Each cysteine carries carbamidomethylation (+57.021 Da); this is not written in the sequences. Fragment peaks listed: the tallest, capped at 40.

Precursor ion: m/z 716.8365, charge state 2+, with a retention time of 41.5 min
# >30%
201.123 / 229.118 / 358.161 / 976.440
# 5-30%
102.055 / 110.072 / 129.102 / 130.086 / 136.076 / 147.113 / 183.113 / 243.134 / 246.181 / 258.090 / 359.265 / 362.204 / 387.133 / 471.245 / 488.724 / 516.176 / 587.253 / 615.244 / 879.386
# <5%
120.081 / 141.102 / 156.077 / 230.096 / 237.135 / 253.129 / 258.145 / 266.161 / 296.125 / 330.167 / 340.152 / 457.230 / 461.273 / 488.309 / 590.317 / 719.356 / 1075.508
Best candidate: N(deam)LEVPCEEVSQK
Assignment confidence: confident
PTMs: deamidation on N1
Elemental formula: C59H97N15O24S
Share of listed intensity explained: 83%
From protein: Alpha-2-macroglobulin (A2M, F6QAD8)
Protein positions: 282-293
Measured neutral mass: 1431.658 Da
Assigned peaks:
102.055 Imm-E
129.102 y1-H2O
130.086 y1-NH3
147.113 y1
201.123 a2
229.118 b2
230.096 internal PC-CO
243.134 internal LE
258.090 internal PC
258.145 y2-NH3
330.167 a3
340.152 b3-H2O
358.161 b3
362.204 y3
387.133 internal PCE
457.230 b4
461.273 y4
488.724 y8^2
516.176 internal PCEE
590.317 y5
615.244 internal PCEEV
719.356 y6
879.386 y7
976.440 y8
1075.508 y9

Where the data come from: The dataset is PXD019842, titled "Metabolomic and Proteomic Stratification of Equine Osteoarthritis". Organism of origin: Equus caballus. Recorded for this sample: material: synovial fluid; extract: ProteoMiner depleted. The peptides result from digestion with trypsin. For these measurements the instrument was Q Exactive.